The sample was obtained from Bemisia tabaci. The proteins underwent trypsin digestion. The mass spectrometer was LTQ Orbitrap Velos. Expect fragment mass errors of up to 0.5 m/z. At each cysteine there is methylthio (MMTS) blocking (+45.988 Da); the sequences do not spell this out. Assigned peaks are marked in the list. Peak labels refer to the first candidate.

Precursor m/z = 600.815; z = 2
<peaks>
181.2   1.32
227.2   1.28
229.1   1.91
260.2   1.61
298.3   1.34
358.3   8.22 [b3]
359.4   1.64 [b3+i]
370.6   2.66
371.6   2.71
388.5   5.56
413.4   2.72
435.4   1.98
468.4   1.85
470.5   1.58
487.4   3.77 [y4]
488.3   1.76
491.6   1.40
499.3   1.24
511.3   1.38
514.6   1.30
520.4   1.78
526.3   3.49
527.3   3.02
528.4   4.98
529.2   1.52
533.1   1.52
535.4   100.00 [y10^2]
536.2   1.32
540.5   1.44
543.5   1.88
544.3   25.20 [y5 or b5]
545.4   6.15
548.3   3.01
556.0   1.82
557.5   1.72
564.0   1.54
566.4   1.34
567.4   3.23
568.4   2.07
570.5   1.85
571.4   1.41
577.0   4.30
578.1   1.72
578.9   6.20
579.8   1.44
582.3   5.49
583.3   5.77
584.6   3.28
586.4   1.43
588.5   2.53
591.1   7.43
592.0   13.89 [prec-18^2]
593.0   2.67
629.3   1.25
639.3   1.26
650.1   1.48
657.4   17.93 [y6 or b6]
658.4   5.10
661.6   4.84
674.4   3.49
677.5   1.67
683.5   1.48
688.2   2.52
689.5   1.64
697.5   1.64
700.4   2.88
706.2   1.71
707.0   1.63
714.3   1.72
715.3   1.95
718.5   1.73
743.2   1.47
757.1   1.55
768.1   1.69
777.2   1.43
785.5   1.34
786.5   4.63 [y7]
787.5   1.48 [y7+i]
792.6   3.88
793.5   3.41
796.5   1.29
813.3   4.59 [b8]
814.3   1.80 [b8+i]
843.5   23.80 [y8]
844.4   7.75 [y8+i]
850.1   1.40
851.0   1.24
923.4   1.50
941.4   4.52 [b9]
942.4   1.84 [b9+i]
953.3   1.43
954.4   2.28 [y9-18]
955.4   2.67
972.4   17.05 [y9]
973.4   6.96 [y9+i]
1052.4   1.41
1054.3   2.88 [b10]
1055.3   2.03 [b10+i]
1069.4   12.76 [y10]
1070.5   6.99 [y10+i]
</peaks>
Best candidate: MPEGELGVQLK
Match probability: 0.99
Mods: none
Chemical formula: C52H89N13O17S
Calculated mass: 1199.6220 Da
Backbone bonds with an ion: 8 of 10
Source protein: Eukaryotic translation initiation factor 5A (BEMITA_LOCUS852, A0A9P0A196)
Protein positions: 116-126
Measured neutral mass: 1199.615 Da